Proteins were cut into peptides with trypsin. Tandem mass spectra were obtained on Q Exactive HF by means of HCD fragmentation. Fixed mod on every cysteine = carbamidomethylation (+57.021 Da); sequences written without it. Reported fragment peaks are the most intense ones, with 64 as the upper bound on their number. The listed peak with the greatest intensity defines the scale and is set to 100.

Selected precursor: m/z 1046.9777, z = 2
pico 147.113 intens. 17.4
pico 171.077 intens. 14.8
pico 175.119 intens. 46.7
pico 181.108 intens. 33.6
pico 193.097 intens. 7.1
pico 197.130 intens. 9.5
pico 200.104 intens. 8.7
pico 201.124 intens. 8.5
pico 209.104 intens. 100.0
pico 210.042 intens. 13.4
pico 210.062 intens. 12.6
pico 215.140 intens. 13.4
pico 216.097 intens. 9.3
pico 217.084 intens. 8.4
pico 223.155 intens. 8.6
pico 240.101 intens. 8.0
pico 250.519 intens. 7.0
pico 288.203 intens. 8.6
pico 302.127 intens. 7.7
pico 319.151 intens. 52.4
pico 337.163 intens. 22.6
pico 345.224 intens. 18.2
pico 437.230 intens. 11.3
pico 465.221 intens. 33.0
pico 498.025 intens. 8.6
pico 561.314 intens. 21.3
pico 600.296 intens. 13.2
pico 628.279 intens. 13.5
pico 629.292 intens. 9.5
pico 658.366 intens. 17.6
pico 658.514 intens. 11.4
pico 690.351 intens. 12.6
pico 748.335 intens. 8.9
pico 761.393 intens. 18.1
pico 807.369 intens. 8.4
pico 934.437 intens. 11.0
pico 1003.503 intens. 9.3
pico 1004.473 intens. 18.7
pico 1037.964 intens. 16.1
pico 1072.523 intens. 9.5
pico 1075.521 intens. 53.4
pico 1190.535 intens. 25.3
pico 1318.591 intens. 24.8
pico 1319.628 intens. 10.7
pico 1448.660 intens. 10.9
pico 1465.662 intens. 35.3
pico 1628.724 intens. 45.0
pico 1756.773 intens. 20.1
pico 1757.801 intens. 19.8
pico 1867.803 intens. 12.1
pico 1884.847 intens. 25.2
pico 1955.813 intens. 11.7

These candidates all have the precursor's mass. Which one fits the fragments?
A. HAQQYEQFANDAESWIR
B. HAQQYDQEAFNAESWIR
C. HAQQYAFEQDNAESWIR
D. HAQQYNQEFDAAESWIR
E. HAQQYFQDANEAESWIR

Option E: HAQQYFQDANEAESWIR. b and y ions matched: 13 for A, 13 for B, 13 for C, 13 for D and 17 for E.

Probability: 0.99
Peak assignments:
175.119,y1
181.108,a2
200.104,int. AQ
209.104,b2
288.203,y2
319.151,b3-H2O
337.163,b3
465.221,b4
561.314,y4
628.279,b5
690.351,y5
761.393,y6
1004.473,y8
1037.964,precursor-H2O++
1075.521,y9
1190.535,y10
1318.591,y11
1448.660,y12-NH3
1465.662,y12
1628.724,y13
1756.773,y14
1867.803,y15-NH3
1884.847,y15